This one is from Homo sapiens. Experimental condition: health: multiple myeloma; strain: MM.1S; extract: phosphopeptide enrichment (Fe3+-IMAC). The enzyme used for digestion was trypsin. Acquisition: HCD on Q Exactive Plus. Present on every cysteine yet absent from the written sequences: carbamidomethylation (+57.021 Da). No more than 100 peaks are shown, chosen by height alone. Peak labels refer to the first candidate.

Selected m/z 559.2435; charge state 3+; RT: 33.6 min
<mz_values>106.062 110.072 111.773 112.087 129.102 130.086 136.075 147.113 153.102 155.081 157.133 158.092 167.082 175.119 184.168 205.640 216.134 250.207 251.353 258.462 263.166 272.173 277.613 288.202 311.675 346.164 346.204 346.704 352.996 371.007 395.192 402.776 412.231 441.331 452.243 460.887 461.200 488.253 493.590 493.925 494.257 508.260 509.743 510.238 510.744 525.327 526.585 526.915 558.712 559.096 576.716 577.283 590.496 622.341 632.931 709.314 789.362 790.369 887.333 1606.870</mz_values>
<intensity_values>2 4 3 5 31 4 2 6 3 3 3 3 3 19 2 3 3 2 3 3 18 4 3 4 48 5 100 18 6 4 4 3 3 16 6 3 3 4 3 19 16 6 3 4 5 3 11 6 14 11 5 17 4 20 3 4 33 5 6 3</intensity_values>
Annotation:
- 175.12: y1 +R
- 525.33: y4 +PPR
- 263.17: y4²⁺
- 789.36: y6 +PS[Phospho]
- 395.19: y6²⁺
- 508.26: b4
- 887.33: b7 +S[Phospho]PD
- 158.09: y1-NH3
- 346.20: y6-H3PO4²⁺
- 452.24: y8-H3PO4²⁺
- 577.28: b5-H3PO4
- 526.59: precursor-H3PO4³⁺
- 110.07: imm(H)
- 112.09: imm(R-NH3)
- 346.70: y6-H3PO4²⁺ iso1
- 526.92: precursor-H3PO4³⁺ iso1
- 790.37: y6 iso1
Proposed peptide: VRHDS[Phospho]PDPS[Phospho]PPRR
Confidence in the match: 0.90
Runners-up: none found
Mods: phosphorylation on S5 and phosphorylation on S9 | Chemical formula: C63H104N24O26P2 | Error: +3.4 ppm | Matched intensity: 47% | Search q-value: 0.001 | Protein's organism: Homo sapiens | Measured neutral mass: 1674.709 Da | Residues whose order the peaks leave open: V1-D4, S5-D7, P8-S9, P10-R12